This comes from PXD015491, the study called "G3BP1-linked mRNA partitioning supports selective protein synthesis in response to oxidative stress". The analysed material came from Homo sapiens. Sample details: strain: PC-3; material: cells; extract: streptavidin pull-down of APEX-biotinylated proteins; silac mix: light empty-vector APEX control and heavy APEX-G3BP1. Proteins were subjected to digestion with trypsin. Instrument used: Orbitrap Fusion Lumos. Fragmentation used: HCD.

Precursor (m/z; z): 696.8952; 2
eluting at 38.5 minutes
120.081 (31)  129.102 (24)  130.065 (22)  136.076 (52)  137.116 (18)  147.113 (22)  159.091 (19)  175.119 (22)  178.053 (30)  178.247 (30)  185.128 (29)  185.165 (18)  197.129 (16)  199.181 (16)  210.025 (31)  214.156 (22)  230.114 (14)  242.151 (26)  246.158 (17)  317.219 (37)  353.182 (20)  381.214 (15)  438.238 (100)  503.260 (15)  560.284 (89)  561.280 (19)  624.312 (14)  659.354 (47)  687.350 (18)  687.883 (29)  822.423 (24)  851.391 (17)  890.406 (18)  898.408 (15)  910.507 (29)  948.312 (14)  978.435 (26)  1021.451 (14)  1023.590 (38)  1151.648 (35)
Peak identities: 185.128 -> y1 +R(+10), 910.507 -> y7, 1023.590 -> y8 +L, 1151.648 -> y9 +Q, 242.151 -> b2 +QL, 353.182 -> b3-NH3, 214.156 -> a2
Interpretation: QLQLQNQELLR(+10)
Certainty: 70%
Other possibilities: other (30%)